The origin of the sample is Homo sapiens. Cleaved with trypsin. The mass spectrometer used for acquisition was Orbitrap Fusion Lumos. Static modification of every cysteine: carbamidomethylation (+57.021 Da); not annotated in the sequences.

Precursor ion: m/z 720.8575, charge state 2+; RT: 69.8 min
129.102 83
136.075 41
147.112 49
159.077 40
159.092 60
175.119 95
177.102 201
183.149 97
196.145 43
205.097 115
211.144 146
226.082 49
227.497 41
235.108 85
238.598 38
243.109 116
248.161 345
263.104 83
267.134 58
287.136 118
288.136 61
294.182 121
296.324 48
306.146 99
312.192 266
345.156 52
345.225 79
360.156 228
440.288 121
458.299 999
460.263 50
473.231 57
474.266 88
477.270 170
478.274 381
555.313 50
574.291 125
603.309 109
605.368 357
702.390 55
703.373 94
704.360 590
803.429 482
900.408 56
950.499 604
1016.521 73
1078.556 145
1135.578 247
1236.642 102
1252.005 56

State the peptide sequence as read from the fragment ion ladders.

The precursor ion (m/z 720.8575, charge 2+) has a neutral mass of 1439.700 Da.

We read the y series from the C-terminus, starting from water plus a proton (19.018):
y1 175.119: +156.101 = R
y3 345.225: +170.106 = a gap that may be A + V, or G + L/I (this step gives no order)
y4 474.266: +129.041 = E
y5 603.309: +129.043 = E
y6 704.360: +101.051 = T
y7 803.429: +99.069 = V
y8 950.499: +147.070 = F
y9 1078.556: +128.057 = Q
y10 1135.578: +57.022 = G
How far from the last y ion to MH+? 305.13 = an unassigned stretch

b series, N-terminal residue first, counted from a proton (1.007):
b2 205.097: +204.090 = a gap that may be F + G (this step gives no order)
b3 306.146: +101.049 = T

Together the steps give [204.090 Da]TGQFVTEE[170.106 Da]R, with each open stretch written as its mass.

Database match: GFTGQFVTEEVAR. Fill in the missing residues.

The gap of 204.090 is GF, calculated 204.090.
The gap of 170.106 is VA, calculated 170.106.
Peptide mass: 1439.704 Da (calculated).

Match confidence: 99%
Explained peaks:
- 950.499: y(8)
- 704.360: y(6)
- 803.429: y(7)
- 1135.578: y(10)
- 177.102: a(2)
- 1078.556: y(9)
- 287.136: internal TGQ
- 205.097: b(2)
- 603.309: y(5)
- 306.146: b(3)
- 175.119: y(1)
- 474.266: y(4)
- 345.225: y(3)
- 288.136: b(3)-H2O
- 345.156: b(4)-H2O